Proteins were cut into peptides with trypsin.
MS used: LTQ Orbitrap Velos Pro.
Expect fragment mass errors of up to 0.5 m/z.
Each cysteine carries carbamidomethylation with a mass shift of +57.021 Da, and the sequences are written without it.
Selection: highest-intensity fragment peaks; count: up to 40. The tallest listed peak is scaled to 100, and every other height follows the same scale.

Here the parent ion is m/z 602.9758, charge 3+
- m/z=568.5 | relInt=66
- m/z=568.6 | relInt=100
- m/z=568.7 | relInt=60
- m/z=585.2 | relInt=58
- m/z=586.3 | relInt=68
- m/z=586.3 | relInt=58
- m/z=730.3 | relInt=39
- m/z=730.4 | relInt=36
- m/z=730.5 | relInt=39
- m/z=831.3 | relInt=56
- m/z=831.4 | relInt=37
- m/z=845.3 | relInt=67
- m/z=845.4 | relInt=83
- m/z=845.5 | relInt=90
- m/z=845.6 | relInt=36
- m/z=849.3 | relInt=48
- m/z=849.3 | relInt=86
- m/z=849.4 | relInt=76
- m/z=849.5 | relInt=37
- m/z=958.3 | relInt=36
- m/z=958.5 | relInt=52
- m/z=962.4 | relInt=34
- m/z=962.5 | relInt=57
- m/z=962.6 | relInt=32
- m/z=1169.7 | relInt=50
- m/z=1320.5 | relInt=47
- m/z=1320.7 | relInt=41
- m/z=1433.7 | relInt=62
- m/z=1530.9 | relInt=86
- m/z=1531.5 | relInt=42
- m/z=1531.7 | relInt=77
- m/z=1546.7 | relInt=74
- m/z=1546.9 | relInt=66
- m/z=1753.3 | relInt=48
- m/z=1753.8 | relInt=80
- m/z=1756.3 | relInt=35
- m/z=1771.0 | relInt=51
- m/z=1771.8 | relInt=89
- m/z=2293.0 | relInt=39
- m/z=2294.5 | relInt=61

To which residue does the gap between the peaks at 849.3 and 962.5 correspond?
Measured gap 113.2 versus residue mass 113.1: a match to leucine or isoleucine (L/I).

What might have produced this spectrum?
YLTINDEIDQDLINK (confident)

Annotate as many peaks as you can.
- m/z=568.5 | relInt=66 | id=n/a
- m/z=568.6 | relInt=100 | id=n/a
- m/z=568.7 | relInt=60 | id=n/a
- m/z=585.2 | relInt=58 | id=n/a
- m/z=586.3 | relInt=68 | id=n/a
- m/z=586.3 | relInt=58 | id=n/a
- m/z=730.3 | relInt=39 | id=y6
- m/z=730.4 | relInt=36 | id=n/a
- m/z=730.5 | relInt=39 | id=n/a
- m/z=831.3 | relInt=56 | id=b14²⁺ or b7-H2O
- m/z=831.4 | relInt=37 | id=n/a
- m/z=845.3 | relInt=67 | id=n/a
- m/z=845.4 | relInt=83 | id=n/a
- m/z=845.5 | relInt=90 | id=y7
- m/z=845.6 | relInt=36 | id=n/a
- m/z=849.3 | relInt=48 | id=n/a
- m/z=849.3 | relInt=86 | id=b7
- m/z=849.4 | relInt=76 | id=n/a
- m/z=849.5 | relInt=37 | id=n/a
- m/z=958.3 | relInt=36 | id=n/a
- m/z=958.5 | relInt=52 | id=y8
- m/z=962.4 | relInt=34 | id=n/a
- m/z=962.5 | relInt=57 | id=b8
- m/z=962.6 | relInt=32 | id=n/a
- m/z=1169.7 | relInt=50 | id=n/a
- m/z=1320.5 | relInt=47 | id=b11
- m/z=1320.7 | relInt=41 | id=n/a
- m/z=1433.7 | relInt=62 | id=b12
- m/z=1530.9 | relInt=86 | id=y13
- m/z=1531.5 | relInt=42 | id=n/a
- m/z=1531.7 | relInt=77 | id=n/a
- m/z=1546.7 | relInt=74 | id=b13
- m/z=1546.9 | relInt=66 | id=n/a
- m/z=1753.3 | relInt=48 | id=n/a
- m/z=1753.8 | relInt=80 | id=n/a
- m/z=1756.3 | relInt=35 | id=n/a
- m/z=1771.0 | relInt=51 | id=n/a
- m/z=1771.8 | relInt=89 | id=n/a
- m/z=2293.0 | relInt=39 | id=n/a
- m/z=2294.5 | relInt=61 | id=n/a

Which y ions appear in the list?
y6, y7, y8 and y13.